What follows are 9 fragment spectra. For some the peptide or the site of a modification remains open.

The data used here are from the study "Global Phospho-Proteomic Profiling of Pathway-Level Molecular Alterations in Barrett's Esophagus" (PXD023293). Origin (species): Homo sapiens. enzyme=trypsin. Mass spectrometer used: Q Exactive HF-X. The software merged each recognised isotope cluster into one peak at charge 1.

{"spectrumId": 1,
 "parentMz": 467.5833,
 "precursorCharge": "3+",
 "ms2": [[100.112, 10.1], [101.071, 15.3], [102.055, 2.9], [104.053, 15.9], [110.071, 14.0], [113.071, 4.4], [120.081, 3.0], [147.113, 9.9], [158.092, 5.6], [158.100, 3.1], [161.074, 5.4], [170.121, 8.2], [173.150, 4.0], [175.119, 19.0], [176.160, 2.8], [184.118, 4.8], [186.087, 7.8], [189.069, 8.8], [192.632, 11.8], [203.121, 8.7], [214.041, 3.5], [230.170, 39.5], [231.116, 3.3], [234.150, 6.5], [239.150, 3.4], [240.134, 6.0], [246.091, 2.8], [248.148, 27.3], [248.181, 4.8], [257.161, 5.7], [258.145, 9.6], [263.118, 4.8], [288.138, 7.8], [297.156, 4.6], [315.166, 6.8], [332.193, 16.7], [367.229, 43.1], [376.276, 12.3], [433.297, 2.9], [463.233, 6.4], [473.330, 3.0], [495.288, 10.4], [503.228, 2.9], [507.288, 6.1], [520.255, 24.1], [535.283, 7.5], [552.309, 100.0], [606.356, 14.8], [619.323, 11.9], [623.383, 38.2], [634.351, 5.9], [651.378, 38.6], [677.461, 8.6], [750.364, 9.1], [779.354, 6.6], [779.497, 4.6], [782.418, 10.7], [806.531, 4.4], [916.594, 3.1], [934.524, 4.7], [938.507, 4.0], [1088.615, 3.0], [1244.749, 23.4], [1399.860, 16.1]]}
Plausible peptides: no peptide assigned

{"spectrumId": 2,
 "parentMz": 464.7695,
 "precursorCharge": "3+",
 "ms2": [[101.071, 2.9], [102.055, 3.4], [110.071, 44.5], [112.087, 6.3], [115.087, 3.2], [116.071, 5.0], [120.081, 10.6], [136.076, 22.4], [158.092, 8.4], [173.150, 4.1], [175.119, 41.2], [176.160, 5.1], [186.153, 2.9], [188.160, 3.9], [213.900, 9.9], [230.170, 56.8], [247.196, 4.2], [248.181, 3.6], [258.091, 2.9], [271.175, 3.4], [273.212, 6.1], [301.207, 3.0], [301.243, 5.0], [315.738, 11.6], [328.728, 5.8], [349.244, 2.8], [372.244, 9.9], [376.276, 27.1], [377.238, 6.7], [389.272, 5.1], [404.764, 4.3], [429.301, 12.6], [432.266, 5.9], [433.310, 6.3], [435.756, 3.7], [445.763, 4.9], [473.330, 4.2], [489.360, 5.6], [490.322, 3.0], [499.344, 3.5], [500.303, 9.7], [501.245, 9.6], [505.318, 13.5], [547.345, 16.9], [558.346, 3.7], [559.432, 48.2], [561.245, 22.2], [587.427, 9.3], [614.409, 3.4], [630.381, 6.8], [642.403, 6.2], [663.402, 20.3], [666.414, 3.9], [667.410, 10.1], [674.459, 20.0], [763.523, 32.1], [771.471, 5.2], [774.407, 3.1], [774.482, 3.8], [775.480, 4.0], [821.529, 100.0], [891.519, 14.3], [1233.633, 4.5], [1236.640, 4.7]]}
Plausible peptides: unidentified

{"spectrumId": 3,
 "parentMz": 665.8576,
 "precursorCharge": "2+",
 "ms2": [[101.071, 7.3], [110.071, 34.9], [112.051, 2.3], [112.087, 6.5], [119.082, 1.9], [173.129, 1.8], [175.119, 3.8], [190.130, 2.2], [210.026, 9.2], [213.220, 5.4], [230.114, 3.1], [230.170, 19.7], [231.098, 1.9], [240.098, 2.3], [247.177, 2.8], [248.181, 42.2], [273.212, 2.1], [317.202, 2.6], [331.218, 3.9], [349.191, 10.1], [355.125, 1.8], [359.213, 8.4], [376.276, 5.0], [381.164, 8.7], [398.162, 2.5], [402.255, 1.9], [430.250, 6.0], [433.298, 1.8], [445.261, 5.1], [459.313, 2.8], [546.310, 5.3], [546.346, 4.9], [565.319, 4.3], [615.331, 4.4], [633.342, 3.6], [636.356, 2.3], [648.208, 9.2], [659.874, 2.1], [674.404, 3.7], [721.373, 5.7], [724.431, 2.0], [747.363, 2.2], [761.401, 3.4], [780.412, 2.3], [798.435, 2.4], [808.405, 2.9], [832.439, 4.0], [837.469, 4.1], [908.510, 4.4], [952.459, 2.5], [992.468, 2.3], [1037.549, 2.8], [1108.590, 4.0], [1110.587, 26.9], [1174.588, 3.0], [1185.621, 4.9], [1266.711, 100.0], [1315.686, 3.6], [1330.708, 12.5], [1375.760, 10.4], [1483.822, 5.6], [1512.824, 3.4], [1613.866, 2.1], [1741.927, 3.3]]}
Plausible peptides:
  (+229.16)-EAYQSM(+15.99)K(+229.16), 0.70
Assignments: y1 at 376.28, b1 at 359.21, b2 at 430.25, b4 at 721.37, b5 at 808.41, y2-CH4SO at 459.31, y3-CH4SO at 546.35, y4-CH4SO at 674.40, y5-CH4SO at 837.47, y6-CH4SO at 908.51, a1 at 331.22, a2 at 402.26, a3 at 565.32, a5 at 780.41, precursor at 1330.71, imm(Q) at 101.07, cleaved tag at 230.17

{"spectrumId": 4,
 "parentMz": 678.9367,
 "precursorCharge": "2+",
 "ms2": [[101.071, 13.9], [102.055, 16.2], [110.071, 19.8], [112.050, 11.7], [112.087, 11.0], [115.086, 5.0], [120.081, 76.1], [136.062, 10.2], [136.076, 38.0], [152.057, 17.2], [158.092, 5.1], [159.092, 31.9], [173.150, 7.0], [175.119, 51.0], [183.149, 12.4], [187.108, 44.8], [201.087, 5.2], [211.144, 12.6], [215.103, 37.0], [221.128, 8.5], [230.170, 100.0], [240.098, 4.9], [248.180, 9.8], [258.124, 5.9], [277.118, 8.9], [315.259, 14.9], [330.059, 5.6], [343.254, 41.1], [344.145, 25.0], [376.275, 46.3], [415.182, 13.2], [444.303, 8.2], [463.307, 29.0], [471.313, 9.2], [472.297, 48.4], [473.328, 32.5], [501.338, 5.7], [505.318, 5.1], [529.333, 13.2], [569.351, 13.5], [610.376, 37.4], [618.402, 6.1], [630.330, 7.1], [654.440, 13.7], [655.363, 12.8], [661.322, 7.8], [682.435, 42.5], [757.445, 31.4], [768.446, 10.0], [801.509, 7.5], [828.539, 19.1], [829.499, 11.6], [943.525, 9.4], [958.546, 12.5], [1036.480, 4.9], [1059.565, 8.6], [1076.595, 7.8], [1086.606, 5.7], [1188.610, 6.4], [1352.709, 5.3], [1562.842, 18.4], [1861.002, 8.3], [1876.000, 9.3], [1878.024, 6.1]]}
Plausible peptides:
  (+229.16)-LWPLIEK(+229.16), 0.45
  (+229.16)-LWPLLEK(+229.16), 0.05
Assignments for the leading candidate: y1 at 376.28, y2 at 505.32, y3 at 618.40, y5 at 828.54, b1 at 343.25, b2 at 529.33, a1 at 315.26, a2 at 501.34, imm(E) at 102.06, imm(W) at 159.09, cleaved tag at 230.17

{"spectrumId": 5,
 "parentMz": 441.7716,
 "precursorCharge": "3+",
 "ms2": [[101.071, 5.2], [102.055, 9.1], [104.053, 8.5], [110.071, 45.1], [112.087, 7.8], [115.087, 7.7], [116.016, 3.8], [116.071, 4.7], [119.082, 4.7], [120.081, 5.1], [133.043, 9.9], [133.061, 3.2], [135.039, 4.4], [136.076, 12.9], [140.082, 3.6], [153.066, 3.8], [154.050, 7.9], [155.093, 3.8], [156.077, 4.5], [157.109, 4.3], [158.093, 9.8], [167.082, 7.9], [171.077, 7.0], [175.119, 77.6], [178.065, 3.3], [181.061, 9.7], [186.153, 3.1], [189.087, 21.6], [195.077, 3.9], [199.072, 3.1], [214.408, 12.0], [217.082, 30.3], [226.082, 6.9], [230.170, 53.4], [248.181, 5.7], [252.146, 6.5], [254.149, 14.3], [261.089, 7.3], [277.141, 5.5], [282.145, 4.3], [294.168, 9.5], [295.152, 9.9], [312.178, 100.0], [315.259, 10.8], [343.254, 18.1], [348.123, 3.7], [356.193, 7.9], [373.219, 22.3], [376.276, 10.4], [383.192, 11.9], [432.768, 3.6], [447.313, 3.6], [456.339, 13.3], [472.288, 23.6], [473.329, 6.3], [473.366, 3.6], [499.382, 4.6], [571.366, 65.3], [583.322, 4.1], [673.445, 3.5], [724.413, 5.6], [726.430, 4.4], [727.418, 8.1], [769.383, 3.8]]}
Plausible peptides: unassigned

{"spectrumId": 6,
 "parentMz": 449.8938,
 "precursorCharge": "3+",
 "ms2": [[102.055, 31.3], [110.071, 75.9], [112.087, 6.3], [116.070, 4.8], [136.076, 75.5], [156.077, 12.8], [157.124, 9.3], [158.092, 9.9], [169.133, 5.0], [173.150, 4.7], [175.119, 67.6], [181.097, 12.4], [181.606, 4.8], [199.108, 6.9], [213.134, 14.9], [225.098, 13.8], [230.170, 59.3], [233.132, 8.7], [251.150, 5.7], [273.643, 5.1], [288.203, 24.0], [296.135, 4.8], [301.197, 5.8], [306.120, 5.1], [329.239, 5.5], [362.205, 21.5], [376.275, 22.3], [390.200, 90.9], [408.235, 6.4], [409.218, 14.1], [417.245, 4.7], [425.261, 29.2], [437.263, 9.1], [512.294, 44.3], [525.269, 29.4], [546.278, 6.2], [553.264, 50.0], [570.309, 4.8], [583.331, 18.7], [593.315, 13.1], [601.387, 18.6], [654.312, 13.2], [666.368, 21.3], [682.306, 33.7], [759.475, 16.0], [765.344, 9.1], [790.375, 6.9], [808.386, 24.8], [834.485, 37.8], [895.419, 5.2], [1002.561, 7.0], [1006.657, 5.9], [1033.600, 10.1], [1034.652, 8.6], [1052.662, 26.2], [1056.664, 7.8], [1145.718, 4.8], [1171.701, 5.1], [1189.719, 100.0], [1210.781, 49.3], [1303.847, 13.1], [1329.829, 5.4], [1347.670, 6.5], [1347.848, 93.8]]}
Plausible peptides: no reliable match

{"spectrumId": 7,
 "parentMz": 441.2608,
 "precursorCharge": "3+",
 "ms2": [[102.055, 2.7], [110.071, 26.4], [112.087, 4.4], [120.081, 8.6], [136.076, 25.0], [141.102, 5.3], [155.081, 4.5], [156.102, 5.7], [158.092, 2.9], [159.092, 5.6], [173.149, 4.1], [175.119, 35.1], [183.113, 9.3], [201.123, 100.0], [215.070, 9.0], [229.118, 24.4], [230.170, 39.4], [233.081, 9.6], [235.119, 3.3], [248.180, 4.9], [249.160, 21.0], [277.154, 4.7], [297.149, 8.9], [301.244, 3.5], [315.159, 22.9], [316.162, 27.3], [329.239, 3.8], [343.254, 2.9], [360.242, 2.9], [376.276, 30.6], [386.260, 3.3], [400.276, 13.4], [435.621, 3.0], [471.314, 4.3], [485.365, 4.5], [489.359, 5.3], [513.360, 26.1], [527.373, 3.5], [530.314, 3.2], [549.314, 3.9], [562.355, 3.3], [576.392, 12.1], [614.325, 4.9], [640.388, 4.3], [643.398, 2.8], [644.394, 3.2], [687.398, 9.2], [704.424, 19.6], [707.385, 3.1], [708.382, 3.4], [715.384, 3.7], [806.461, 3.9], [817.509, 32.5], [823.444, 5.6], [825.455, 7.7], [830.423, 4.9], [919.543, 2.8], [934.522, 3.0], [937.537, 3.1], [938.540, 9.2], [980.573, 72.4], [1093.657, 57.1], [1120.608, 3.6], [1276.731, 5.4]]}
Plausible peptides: unidentified

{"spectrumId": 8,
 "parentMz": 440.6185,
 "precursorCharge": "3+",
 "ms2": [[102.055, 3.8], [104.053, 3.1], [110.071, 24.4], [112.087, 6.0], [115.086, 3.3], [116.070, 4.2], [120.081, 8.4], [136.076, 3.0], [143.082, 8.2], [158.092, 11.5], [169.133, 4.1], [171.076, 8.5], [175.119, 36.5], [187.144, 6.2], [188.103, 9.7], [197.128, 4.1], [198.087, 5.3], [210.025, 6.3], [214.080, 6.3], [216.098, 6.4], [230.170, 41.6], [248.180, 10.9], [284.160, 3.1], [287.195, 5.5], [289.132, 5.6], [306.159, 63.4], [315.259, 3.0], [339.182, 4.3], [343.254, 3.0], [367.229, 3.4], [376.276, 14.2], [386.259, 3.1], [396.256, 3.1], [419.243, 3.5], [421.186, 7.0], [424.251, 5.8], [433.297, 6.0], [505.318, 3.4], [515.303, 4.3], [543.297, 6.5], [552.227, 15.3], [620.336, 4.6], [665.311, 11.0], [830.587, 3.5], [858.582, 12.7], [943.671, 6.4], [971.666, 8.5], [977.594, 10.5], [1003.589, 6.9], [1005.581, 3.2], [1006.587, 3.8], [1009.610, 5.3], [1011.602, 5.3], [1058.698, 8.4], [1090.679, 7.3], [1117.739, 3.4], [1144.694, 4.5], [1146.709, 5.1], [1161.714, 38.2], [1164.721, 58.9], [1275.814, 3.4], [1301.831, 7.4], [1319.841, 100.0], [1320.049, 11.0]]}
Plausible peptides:
  (+229.16)-IK(+229.16)GTLSSR, 0.90
Molecular formula: C52[13C]8H108N14[15N]2O16 | Calculated monoisotopic mass: 1318.8338 Da | Mass error: -0.1 ppm | Intensity explained: 36% | Bonds covered: 6 of 7 | Source protein: Protein FAM83F (FAM83F, Q8NEG4) | Position in protein: 238-245
Assignments: y1 at 175.12, y6 at 620.34, y7 at 977.59, b1 at 343.25, b4 at 858.58, b5 at 971.67, b6 at 1058.70, y1-NH3 at 158.09, a1 at 315.26, a4 at 830.59, a5 at 943.67, precursor at 1319.84, imm(R-NH3) at 112.09, cleaved tag at 230.17

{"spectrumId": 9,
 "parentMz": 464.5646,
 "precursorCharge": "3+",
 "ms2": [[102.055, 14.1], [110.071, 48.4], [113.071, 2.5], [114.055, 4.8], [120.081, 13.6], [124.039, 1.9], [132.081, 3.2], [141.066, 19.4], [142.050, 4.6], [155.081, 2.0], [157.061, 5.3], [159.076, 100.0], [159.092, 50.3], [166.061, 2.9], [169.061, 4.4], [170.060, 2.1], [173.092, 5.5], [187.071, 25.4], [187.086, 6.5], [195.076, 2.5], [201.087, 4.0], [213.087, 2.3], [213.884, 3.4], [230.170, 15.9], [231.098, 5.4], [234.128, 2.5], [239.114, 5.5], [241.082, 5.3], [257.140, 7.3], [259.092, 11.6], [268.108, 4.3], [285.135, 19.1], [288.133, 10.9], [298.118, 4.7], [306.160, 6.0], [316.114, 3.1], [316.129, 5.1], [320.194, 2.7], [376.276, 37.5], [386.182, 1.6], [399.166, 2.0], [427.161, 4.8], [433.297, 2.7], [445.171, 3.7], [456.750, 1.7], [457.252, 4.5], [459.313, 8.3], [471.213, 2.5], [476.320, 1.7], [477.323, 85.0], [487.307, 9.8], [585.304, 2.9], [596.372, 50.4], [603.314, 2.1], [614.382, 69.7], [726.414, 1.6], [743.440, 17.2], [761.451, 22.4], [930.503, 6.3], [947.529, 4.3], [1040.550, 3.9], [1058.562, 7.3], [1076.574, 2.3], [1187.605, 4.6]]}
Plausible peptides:
  (+42.01)-SEQNIC(+57.02)NQK(+229.16), 0.30
Assignments: y1 at 376.28, b2 at 259.09, y2-NH3 at 487.31, b2-H2O at 241.08, a1 at 102.06, a2 at 231.10, cleaved tag at 230.17